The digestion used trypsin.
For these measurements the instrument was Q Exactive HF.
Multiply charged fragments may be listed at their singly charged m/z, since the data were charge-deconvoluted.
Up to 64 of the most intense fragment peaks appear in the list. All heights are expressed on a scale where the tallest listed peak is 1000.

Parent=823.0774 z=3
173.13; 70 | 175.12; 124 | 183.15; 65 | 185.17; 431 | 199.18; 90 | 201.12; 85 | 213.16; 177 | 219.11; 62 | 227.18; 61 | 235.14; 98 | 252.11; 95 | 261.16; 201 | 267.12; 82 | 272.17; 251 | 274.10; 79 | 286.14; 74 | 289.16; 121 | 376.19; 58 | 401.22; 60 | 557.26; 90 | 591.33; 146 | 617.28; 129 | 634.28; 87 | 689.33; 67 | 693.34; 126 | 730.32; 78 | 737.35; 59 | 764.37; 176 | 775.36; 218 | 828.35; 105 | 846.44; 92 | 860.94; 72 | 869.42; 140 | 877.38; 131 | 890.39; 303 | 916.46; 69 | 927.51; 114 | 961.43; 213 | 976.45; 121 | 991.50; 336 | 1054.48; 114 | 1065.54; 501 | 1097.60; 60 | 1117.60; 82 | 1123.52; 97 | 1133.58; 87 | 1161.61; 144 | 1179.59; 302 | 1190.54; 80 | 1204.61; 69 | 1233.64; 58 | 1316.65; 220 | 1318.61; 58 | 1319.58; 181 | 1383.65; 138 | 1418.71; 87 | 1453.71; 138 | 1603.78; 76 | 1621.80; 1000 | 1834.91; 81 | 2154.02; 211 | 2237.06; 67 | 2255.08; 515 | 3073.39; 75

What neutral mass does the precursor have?
(m/z − 1.00728) × 3 = 2466.210 Da.

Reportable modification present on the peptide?
No, nothing to report.

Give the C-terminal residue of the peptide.
Arginine, i.e. R.

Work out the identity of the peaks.
m/z 1621.80: y14
m/z 2255.08: y20
m/z 1065.54: y9
m/z 185.17: a2
m/z 991.50: y17^2
m/z 1179.59: y10
m/z 1316.65: y11
m/z 2154.02: y19
m/z 213.16: b2
m/z 591.33: y5
m/z 869.42: y7
m/z 1453.71: y12
m/z 693.34: b13-NH3^2
m/z 175.12: y1
m/z 252.11: internal-HN
m/z 846.44: b8
m/z 557.26: internal-PAHHN
m/z 1133.58: b11-H2O
m/z 201.12: internal-VT
m/z 1834.91: y16
m/z 1603.78: y14-H2O
m/z 860.94: y15^2
m/z 173.13: internal-VT-CO
m/z 2237.06: y20-H2O
m/z 689.33: y6-NH3

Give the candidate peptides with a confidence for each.
IVTGDFNVPAHHNPVYDTMLAR (99%)

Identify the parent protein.
Endonuclease/Exonuclease/phosphatase family protein (SRIMR7_36410, A0ABY3ZBU9), residues 230 to 251.

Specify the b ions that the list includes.
b2 and b8.

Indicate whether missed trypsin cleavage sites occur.
No, none.